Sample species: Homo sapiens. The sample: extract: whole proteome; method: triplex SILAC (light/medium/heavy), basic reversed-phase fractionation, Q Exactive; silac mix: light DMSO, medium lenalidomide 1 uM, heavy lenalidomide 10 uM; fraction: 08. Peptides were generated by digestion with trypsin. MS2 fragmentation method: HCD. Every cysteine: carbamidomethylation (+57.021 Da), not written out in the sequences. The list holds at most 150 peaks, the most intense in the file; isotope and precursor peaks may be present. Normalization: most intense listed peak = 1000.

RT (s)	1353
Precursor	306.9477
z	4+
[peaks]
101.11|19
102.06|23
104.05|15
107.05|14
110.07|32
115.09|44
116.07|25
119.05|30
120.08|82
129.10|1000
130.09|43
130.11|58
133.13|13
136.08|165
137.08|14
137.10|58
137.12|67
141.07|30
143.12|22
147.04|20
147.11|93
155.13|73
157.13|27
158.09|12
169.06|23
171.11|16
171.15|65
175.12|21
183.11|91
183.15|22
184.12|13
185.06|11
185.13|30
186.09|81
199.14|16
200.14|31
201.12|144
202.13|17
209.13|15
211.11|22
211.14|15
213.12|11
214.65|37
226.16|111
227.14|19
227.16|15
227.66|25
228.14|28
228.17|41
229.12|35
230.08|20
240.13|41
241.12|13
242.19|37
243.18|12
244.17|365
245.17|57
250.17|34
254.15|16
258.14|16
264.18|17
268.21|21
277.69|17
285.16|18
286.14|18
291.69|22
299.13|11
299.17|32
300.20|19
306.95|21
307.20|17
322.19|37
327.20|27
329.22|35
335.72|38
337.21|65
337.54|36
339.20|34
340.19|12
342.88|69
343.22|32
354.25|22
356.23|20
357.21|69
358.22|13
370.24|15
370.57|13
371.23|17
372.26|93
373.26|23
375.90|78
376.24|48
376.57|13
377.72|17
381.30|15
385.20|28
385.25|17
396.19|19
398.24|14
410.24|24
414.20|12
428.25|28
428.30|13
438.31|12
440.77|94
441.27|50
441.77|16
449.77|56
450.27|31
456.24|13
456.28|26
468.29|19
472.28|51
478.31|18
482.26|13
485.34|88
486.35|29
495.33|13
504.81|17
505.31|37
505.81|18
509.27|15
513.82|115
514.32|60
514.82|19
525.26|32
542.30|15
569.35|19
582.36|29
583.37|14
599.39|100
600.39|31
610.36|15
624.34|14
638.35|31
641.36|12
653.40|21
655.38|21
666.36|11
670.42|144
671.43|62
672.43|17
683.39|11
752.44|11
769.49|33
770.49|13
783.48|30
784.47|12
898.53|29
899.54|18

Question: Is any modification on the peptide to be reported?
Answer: Nope.

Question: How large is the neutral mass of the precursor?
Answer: 1223.762 Da, where the mass equals 4 times (m/z − 1.00728).

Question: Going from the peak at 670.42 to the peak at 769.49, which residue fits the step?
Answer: Gap 99.07: valine (V), residue mass 99.07.

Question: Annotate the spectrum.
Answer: 147.11 (y1 +K), 244.17 (y2 +P), 372.26 (y3 +K), 485.34 (y4 +L), 243.18 (y4++), 599.39 (y5 +N), 300.20 (y5++), 670.42 (y6 +A), 335.72 (y6++), 769.49 (y7 +V), 385.25 (y7++), 898.53 (y8 +E), 449.77 (y8++), 513.82 (y9++ +K), 342.88 (y9+++), 375.90 (y10+++ +V), 199.14 (b2 +VV), 456.28 (b4 +KE), 129.10 (y1-H2O), 130.09 (y1-NH3), 226.16 (y2-H2O), 227.14 (y2-NH3), 354.25 (y3-H2O), 582.36 (y5-NH3), 291.69 (y5-NH3++), 653.40 (y6-NH3), 327.20 (y6-NH3++), 440.77 (y8-H2O++), 504.81 (y9-H2O++), 505.31 (y9-NH3++), 171.15 (a2), 306.95 (prec++++), 285.16 (internal VAN), 299.17 (internal ANL), 339.20 (internal VKE-H2O), 356.23 (internal NLK), 357.21 (internal VKE), 398.24 (internal VANL), 414.20 (internal EVAN), 428.25 (internal KEVA), 101.11 (imm. K), 102.06 (imm. E), 130.11 (y1-H2O isotope), 227.16 (y2-H2O isotope), 245.17 (y2 isotope), 307.20 (prec++++ isotope), 343.22 (y9+++ isotope), 358.22 (internal VKE isotope), 373.26 (y3 isotope), 376.24 (y10+++ isotope), 376.57 (y10+++ 2nd isotope), 441.27 (y8-H2O++ isotope), 441.77 (y8-H2O++ 2nd isotope), 450.27 (y8++ isotope), 486.35 (y4 isotope), 505.81 (y9-NH3++ isotope), 514.32 (y9++ isotope), 514.82 (y9++ 2nd isotope), 583.37 (y5-NH3 isotope), 600.39 (y5 isotope), 671.43 (y6 isotope), 672.43 (y6 2nd isotope), 770.49 (y7 isotope), 899.54 (y8 isotope)

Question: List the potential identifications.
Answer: VVKEVANLKPK
Posterior probability: 99%

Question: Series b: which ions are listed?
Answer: b2 and b4.

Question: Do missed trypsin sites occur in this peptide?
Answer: Missed after K3; count 1.

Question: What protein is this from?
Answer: Transcription elongation factor SPT5 (SUPT5H, O00267), residues 266 to 276.

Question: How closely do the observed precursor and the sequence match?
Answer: The m/z should be 306.9473 in theory, so the error is +1.3 ppm.